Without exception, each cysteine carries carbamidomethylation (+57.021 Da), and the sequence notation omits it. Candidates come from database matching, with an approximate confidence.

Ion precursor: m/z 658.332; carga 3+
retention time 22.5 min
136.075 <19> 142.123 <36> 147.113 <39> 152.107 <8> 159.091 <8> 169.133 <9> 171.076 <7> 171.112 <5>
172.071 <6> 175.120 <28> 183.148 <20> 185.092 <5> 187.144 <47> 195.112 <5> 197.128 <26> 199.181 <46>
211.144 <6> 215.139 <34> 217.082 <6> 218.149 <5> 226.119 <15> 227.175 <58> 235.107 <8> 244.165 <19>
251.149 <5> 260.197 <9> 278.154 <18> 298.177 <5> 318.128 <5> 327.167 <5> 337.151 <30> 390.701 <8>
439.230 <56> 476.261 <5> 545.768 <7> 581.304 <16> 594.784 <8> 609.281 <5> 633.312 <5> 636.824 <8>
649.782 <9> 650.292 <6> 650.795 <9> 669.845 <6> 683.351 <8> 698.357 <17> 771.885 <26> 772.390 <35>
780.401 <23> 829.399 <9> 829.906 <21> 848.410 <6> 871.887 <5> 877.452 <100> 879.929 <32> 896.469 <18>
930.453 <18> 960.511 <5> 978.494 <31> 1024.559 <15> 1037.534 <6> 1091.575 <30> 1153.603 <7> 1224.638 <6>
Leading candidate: LTTDFGNAEKTDRFVMK (0.99)
Chemical formula: C86H137N23O28S
Calculated mass: 1971.9724 Da
Matched intensity: 33%
Protein: Transferrin receptor protein 1 (TFRC, P02786)
Protein's organism: Homo sapiens
Observed mass: 1971.974 Da
Assigned peaks: 147.11 y1, 187.14 a2, 197.13 b2-18, 215.14 b2, 278.15 y2, 298.18 b3-18, 318.13 int. TTD, 669.85 y11(2+), 698.36 y12(2+), 771.89 y13(2+), 772.39 y13(2+) iso1, 829.40 y14(2+), 848.41 b15(2+), 879.93 y15(2+), 896.47 y7, 930.45 y16(2+), 1024.56 y8, 1153.60 y9, 1224.64 y10

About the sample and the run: Biological source: Homo sapiens. Sample details: material: lung tissue; clinical group: lung squamous cell carcinoma tumor; method: label-free LC-MS/MS, Q Exactive, basic reversed-phase fractionation; fraction: bRPLC fraction 07. Digest: trypsin. Acquired with HCD fragmentation.